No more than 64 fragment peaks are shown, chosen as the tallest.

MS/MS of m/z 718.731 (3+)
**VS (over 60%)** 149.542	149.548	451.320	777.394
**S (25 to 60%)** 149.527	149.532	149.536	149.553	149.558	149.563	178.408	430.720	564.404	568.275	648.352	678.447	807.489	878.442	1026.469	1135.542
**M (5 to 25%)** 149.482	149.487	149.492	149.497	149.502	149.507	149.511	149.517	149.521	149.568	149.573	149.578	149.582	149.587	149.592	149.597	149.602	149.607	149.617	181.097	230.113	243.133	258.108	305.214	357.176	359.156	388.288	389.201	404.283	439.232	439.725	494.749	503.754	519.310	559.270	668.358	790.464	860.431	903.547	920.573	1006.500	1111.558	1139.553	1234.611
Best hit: [TMTpro]-VDEETQEVLENLK[TMTpro], high, 99%
Mods: a TMTpro tag on the N-terminus and a TMTpro tag on K13 | Calculated monoisotopic mass: 2153.1713 Da | Intensity explained: 35% | Backbone bonds with an ion: 12 of 12 | From protein: 45 kDa calcium-binding protein (SDF4, Q9BRK5) | Residues: 189-201 | Protein's organism: Homo sapiens | Order taken from the database: none
Labelled peaks: 305.214 is intact tag, 357.176 is int. QEV, 359.156 is int. ETQ, 404.283 is b1, 451.320 is y1, 519.310 is b2, 564.404 is y2, 648.352 is b3, 678.447 is y3, 777.394 is b4, 790.464 is y4-NH3, 807.489 is y4, 860.431 is b5-H2O, 878.442 is b5, 903.547 is y5-NH3, 920.573 is y5, 1006.500 is b6, 1135.542 is b7, 1234.611 is b8

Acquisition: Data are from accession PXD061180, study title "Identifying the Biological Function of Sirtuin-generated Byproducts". Sample from Homo sapiens. Digestion protease: trypsin. The peptide ions were fragmented by HCD; the mass spectrometer was Orbitrap Fusion Lumos.